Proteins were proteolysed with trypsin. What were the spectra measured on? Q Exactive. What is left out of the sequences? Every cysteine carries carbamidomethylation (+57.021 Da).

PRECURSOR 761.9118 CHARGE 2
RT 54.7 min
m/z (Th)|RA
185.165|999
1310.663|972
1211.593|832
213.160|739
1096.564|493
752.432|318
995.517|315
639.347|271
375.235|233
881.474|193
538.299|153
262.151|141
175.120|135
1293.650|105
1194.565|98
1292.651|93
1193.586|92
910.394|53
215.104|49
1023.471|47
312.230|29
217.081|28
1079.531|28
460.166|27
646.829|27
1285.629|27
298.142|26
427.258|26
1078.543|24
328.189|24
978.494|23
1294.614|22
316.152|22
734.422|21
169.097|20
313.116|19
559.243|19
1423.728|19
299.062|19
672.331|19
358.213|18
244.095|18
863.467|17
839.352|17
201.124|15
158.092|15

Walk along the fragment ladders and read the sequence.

The precursor is at m/z 761.9118, its charge is 2+, and its neutral mass is 1521.809 Da.

Starting from water plus a proton (19.018), the y series reads from the C-terminus:
y1 175.120: +156.102 = R
y2 262.151: +87.031 = S
y3 375.235: +113.084 = L/I
y4 538.299: +163.064 = Y
y5 639.347: +101.048 = T
y6 752.432: +113.085 = L/I
y7 881.474: +129.042 = E
y8 995.517: +114.043 = N
y9 1096.564: +101.047 = T
y10 1211.593: +115.029 = D
y11 1310.663: +99.070 = V
Interval from the last y ion to the full peptide (MH+): 212.15 = maybe L/I + V; order not shown

From the N-terminus, the b series, with one proton (1.007) as its origin:
b2 213.160: +212.153 = maybe L/I + V; order not shown
b3 312.230: +99.070 = V
b4 427.258: +115.028 = D

These singly charged ions give only part of the sequence: [212.153]VDTNELTYLSR. Leu and Ile weigh the same, so both are written L.

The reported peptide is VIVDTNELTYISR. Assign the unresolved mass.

VI accounts for the 212.153 gap (calc. 212.152).
Its calculated mass is 1521.804 Da, and the precursor gives 1521.809.

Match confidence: 99%
Fragment assignments: y(1) 175.120 | y(2) 262.151 | y(3) 375.235 | y(4) 538.299 | y(5) 639.347 | y(6) 752.432 | y(7) 881.474 | y(8) 995.517 | y(9) 1096.564 | y(10) 1211.593 | y(11) 1310.663 | b(2) 213.160 | b(3) 312.230 | b(4) 427.258 | y(1)-NH3 158.092 | y(3)-NH3 358.213 | y(6)-H2O 734.422 | y(7)-H2O 863.467 | y(8)-NH3 978.494 | y(9)-NH3 1079.531 | y(10)-H2O 1193.586 | y(10)-NH3 1194.565 | y(11)-H2O 1292.651 | y(11)-H2O++ 646.829 | a(2) 185.165 | int. IS 201.124 | int. VD 215.104 | int. DT 217.081 | int. NE 244.095 | int. VDT-H2O 298.142 | int. VDT 316.152 | int. IVD 328.189 | int. DTNE 460.166 | y(11)-H2O isotope 1293.650